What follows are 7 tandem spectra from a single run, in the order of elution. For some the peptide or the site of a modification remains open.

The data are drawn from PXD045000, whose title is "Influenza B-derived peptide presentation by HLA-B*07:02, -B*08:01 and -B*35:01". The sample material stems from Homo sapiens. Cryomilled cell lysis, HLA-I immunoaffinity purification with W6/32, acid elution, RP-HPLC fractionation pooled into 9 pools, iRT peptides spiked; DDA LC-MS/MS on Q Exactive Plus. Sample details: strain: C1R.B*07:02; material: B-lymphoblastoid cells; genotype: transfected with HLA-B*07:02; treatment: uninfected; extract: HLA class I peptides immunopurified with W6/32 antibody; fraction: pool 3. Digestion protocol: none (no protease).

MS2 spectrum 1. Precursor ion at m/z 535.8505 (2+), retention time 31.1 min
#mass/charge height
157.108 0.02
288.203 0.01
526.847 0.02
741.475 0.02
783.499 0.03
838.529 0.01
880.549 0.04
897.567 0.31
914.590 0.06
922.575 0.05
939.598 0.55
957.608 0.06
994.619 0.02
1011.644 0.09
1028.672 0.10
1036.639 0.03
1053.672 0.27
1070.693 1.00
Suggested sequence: RPFLLRRL, possible, 55% / RPFLLRRI, unlikely, 25% / something else, unlikely, 20%
These differ only by I and L, which have the same mass.
Ion assignments, taking the likeliest candidate: 288.203 [y2], 526.847 [precursor-H2O^2], 783.499 [b6], 897.567 [y7-NH3], 914.590 [y7], 922.575 [b7-NH3], 939.598 [b7], 1070.693 [precursor]

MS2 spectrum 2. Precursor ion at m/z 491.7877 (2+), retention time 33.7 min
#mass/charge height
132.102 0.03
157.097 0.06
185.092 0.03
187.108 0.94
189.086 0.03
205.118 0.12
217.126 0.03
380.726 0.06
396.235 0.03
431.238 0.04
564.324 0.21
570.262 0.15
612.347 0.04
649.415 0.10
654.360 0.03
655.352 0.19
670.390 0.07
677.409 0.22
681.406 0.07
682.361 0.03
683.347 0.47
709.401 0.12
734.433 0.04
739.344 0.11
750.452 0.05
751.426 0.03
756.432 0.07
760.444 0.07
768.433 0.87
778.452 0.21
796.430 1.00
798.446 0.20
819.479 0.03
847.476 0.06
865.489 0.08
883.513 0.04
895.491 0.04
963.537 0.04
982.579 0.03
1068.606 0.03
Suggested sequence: RPAAPALTSV, probable, 95%
Modified residues: none; Precursor mass error: +0.1 ppm; Bonds covered: 5 of 9
Ion assignments: 187.108 [y2-H2O], 205.118 [y2], 380.726 [b8-H2O^2], 396.235 [b4], 564.324 [b6], 649.415 [a7], 677.409 [b7], 760.444 [b8-H2O], 778.452 [b8], 847.476 [b9-H2O], 865.489 [b9]

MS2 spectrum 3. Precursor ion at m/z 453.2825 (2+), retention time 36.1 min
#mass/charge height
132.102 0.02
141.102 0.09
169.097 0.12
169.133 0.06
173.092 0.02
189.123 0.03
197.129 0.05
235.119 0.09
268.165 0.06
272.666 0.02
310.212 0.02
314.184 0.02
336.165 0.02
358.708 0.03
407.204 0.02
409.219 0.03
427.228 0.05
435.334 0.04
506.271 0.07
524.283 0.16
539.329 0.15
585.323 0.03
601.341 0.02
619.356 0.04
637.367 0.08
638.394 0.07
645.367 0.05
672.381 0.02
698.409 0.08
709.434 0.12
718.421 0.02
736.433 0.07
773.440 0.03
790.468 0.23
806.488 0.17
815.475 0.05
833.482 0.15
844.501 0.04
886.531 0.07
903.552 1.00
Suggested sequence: VPAIHKAGI, probable, 85% / something else, unlikely, 15%
Modified residues: none; Precursor mass error: +1.1 ppm; Bonds covered: 5 of 8
Ion assignments: 132.102 [y1], 169.133 [a2], 189.123 [y2], 197.129 [b2], 268.165 [b3], 638.394 [y6], 709.434 [y7], 806.488 [y8]
Further peaks fit a co-eluting peptide: APVLPHTAV (2+, m/z 452.77): 169.097 [b2], 427.228 [y4], 524.283 [y5], 637.367 [y6], 736.433 [y7], 833.482 [y8]

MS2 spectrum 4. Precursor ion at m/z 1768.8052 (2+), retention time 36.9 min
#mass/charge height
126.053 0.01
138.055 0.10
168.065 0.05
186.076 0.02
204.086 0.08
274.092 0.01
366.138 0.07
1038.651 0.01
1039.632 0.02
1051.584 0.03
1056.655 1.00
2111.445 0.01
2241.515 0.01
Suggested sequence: no confident match

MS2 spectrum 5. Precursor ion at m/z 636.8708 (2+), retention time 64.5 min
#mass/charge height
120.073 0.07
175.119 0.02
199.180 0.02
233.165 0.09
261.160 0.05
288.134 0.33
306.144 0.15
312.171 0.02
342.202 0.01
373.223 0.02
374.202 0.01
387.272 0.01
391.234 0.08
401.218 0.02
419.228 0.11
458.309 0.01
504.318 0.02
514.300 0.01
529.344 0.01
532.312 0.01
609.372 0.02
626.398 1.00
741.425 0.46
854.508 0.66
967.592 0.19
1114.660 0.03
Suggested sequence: ISIAGWLIICLA, probable, 90%
Modified residues: none; Precursor mass error: -3.2 ppm; Bonds covered: 3 of 11
Ion assignments: 288.134 [y3-H2O], 306.144 [y3], 401.218 [y4-H2O], 419.228 [y4], 532.312 [y5], 741.425 [b7], 854.508 [b8], 967.592 [b9]

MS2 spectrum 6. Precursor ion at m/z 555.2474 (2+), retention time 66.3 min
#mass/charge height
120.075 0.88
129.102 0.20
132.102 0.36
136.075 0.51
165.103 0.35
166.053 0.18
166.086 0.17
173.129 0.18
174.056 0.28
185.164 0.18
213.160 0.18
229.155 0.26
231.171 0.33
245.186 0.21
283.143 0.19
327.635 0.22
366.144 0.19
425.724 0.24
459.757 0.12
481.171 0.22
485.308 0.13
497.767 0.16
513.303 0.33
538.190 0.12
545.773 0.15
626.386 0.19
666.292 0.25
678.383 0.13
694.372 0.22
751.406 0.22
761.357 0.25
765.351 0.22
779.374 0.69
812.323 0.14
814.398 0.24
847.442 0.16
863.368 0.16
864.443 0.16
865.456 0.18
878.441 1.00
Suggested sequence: no confident match

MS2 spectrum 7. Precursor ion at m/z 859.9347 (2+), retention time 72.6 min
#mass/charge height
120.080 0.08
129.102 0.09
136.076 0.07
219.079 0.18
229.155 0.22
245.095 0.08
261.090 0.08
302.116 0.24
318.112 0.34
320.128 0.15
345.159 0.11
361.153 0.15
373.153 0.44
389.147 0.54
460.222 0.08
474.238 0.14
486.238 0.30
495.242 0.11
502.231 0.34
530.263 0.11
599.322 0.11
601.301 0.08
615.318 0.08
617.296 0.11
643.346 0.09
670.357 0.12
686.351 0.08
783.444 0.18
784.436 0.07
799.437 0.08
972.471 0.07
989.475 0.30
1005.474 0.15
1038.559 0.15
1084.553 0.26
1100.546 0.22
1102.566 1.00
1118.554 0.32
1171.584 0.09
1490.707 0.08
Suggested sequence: unidentified